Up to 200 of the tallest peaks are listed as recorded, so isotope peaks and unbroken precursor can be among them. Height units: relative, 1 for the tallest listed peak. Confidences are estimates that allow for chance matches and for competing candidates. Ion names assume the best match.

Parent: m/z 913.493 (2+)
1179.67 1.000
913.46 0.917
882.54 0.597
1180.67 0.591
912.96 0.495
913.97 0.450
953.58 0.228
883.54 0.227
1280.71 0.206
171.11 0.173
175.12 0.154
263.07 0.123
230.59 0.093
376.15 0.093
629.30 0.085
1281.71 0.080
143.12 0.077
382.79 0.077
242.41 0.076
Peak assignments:
143.12,a2
171.11,b2
175.12,y1
263.07,internal DM(ox)
376.15,internal LDM(ox)
629.30,b6-H2O
882.54,y8
883.54,y8 isotope
953.58,y9
1179.67,y11
1180.67,y11 isotope
1280.71,y12
1281.71,y12 isotope
Ranked matches:
1. AVLDM(ox)TPEAPSPVITIR - high, 90%
Chemical formula: C80H136N20O26S
Share of listed intensity explained: 63%
From protein: ATP-dependent 6-phosphofructokinase (ASPBRDRAFT_58280, A0A1L9U9F6)
Residues: 322-338
Measured neutral mass: 1824.971 Da
Order not shown by the fragments: A1-V2, L3-M5, P7-E8, P10-I16

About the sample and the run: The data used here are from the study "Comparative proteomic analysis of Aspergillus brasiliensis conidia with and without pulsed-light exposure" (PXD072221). Sample source (organism): Aspergillus brasiliensis CBS 101740. Proteins briefly migrated in SDS-PAGE, excised as a single band, cysteines alkylated, trypsin digested; label-free LC-MS/MS on a Q Exactive HF. Conditions of this sample: strain: CBS 101740; material: conidia; treatment: untreated control; dose: 0 J/cm2. Peptides were produced with trypsin as the protease. Note that the instrument was Q Exactive HF.